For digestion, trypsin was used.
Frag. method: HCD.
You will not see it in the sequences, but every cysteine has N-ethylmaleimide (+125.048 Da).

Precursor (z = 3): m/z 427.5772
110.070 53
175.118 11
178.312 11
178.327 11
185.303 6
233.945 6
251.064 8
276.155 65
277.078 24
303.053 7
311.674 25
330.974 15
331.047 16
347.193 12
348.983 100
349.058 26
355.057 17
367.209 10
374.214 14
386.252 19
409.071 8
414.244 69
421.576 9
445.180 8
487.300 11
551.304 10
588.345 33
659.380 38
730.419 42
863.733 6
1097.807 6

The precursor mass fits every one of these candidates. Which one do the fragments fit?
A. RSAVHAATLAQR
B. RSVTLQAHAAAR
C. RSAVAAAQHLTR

The answer is A, RSAVHAATLAQR. Totals of matched b and y ions: 11 for A, 1 for B and 2 for C.

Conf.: 0.99
Peak labels: 414.244 -> b4, 276.155 -> b5++, 110.070 -> immonium H, 730.419 -> y7, 659.380 -> y6, 588.345 -> y5, 311.674 -> b6++, 386.252 -> a4, 374.214 -> y3, 347.193 -> b7++, 175.118 -> y1, 487.300 -> y4, 551.304 -> b5, 421.576 -> precursor-H2O+++